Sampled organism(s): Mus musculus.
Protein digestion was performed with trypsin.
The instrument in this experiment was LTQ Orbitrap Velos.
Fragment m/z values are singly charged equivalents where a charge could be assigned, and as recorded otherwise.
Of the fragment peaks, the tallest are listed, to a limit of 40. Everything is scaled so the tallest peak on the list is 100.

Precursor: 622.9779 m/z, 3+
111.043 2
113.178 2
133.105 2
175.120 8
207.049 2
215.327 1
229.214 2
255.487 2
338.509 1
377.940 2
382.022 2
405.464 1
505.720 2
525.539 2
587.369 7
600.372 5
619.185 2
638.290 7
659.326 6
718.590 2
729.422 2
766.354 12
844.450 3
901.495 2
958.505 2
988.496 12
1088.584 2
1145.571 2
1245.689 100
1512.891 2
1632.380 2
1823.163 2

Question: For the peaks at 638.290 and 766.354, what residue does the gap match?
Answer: Peak-to-peak difference 128.064; matches glutamine (Q), residue mass 128.059.

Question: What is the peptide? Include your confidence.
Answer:
1. [TMT6plex]-ALWEDSGIQNAYDR (0.99)

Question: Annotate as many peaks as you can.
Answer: {"y1": 175.120, "b3": 600.372, "y5": 638.290, "b4": 729.422, "y6": 766.354, "b5": 844.450, "b7": 988.496}